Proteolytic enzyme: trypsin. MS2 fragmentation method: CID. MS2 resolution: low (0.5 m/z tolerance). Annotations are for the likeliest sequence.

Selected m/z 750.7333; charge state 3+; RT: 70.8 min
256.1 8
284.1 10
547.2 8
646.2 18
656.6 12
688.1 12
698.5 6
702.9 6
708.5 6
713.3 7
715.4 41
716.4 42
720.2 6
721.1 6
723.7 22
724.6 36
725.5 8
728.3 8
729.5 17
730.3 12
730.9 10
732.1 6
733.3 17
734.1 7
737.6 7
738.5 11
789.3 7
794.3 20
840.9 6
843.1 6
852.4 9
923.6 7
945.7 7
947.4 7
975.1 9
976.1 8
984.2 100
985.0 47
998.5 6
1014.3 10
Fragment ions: 256.1 a(2), 284.1 b(2), 547.2 y(5), 646.2 y(6), 656.6 y(19)³⁺, 688.1 y(20)-H2O³⁺, 702.9 b(13)²⁺, 794.3 b(15)-H2O²⁺ or b(15)-NH3²⁺, 852.4 b(16)²⁺, 945.7 b(18)²⁺, 947.4 y(9), 975.1 y(19)-H2O²⁺, 984.2 y(19)²⁺
Proposed peptide: [Carbamidomethyl]-LIPPFHAASAQLTSLVDADAR
Confidence in the match: 40%